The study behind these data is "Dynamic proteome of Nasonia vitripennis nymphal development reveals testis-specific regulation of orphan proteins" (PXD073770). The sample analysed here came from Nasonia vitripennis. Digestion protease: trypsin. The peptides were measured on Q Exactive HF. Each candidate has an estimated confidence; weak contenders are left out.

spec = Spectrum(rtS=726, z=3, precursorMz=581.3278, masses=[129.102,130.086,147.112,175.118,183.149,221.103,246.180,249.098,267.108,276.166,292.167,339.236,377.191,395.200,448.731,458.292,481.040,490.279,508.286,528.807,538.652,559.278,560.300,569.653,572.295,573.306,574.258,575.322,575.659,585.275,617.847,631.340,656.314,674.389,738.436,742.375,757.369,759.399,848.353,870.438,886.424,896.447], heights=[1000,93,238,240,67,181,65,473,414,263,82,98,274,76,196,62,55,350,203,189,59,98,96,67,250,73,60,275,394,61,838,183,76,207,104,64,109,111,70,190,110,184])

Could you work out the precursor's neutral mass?
Subtract 1.00728 from the m/z and multiply the result by 3: 1740.962 Da.

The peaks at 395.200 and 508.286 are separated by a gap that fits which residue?
The residue mass of leucine or isoleucine (L/I) is 113.084, which matches the gap of 113.086.

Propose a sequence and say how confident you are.
EHKIPLKHQAGEQVK [0.99]

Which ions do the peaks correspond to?
129.10 (y1-H2O), 130.09 (y1-NH3), 147.11 (y1), 246.18 (y2), 249.10 (b2-H2O), 267.11 (b2), 339.24 (int. KIP), 377.19 (b3-H2O), 395.20 (b3), 448.73 (y8^2), 490.28 (b4-H2O), 508.29 (b4), 560.30 (y5), 575.32 (parent-H2O^3), 575.66 (parent-H2O^3 isotope), 617.85 (y11^2), 631.34 (y6), 674.39 (y12^2), 738.44 (y13^2), 742.38 (y7-NH3), 759.40 (y7), 896.45 (y8)

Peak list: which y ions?
y1, y2, y5, y6, y7, y8, y11, y12 and y13.